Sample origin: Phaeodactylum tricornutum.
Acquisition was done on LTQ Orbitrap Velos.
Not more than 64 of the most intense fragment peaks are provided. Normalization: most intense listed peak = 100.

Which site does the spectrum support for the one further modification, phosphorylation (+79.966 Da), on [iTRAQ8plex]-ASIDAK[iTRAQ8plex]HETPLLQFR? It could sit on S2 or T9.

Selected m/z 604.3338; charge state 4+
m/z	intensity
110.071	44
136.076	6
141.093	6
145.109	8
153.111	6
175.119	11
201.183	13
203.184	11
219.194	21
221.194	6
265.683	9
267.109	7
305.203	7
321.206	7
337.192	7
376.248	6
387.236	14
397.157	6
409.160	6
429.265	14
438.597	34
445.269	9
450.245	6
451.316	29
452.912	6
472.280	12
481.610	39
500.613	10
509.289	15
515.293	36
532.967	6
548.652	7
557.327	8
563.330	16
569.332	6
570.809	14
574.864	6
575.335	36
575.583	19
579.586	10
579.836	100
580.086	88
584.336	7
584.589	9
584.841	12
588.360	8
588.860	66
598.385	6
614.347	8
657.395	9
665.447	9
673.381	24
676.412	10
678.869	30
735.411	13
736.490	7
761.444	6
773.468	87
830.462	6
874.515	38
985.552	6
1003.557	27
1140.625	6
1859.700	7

Looking at y9(2+) at 570.809, y7 at 874.515 and y8 at 1003.557, the match is with S2, not with T9. The site is S2, and the peptide is written [iTRAQ8plex]-AS[Phospho]IDAK[iTRAQ8plex]HETPLLQFR.

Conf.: 99%
Identified fragments: 110.071 (immonium H); 175.119 (y1); 267.109 (HE internal); 376.248 (b1); 387.236 (y6(2+)); 445.269 (b2-H3PO4); 450.245 (y3); 548.652 (y11(3+)); 563.330 (y4); 570.809 (y9(2+)); 579.836 (precursor-H3PO4(4+)); 580.086 (precursor-H3PO4(4+) iso1); 588.860 (b6-H3PO4(2+)); 657.395 (b7-H3PO4(2+)); 673.381 (b4-H3PO4); 676.412 (y5); 773.468 (y6); 874.515 (y7); 985.552 (y8-H2O); 1003.557 (y8); 1140.625 (y9)